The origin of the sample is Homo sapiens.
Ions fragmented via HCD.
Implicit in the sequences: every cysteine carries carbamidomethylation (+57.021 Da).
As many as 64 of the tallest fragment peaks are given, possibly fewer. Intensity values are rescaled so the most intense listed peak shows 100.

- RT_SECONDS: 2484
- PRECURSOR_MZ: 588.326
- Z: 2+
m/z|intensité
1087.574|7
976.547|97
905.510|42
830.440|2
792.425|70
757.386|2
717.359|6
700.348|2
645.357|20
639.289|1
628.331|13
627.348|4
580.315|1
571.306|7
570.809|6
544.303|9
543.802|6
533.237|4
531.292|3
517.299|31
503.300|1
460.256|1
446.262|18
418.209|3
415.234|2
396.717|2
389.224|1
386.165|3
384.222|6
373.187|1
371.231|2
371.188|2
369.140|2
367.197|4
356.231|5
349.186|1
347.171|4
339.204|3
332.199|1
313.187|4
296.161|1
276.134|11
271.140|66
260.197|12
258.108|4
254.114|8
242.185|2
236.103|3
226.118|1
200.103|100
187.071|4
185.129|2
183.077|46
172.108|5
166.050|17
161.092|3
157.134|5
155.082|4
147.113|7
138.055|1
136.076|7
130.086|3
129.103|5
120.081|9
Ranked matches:
1) AQALFQAGELK | 99%
Modifications: none | Chemical formula: C53H86N14O16 | Matched intensity: 87% | Backbone bonds with an ion: 8 of 10 | Source protein: Annexin A5 (ANXA5, P08758) | Measured neutral mass: 1174.637 Da | Stretches of unproven order: A1-Q2, G8-E9
Fragment matches:
* 200.103 = b2
* 976.547 = y9
* 792.425 = y7
* 271.140 = b3
* 183.077 = b2-NH3
* 905.510 = y8
* 517.299 = y5
* 645.357 = y6
* 446.262 = y4
* 628.331 = y6-NH3
* 260.197 = y2
* 276.134 = int. FQ
* 120.081 = imm F
* 254.114 = b3-NH3
* 147.113 = y1
* 1087.574 = y10-NH3
* 543.802 = y10-H2O²⁺
* 384.222 = b4
* 172.108 = a2
* 356.231 = a4
* 129.103 = y1-H2O
* 157.134 = int. AL-CO
* 258.108 = int. AGE
* 347.171 = int. FQA
* 313.187 = int. QAL
* 367.197 = b4-NH3
* 627.348 = y6-H2O
* 187.071 = int. GE
* 531.292 = b5
* 130.086 = y1-NH3
* 386.165 = int. QAGE
* 396.717 = y7²⁺
* 185.129 = int. AL
* 242.185 = y2-H2O
* 371.231 = y3-H2O
* 460.256 = int. QALF
* 503.300 = a5
* 332.199 = int. ALF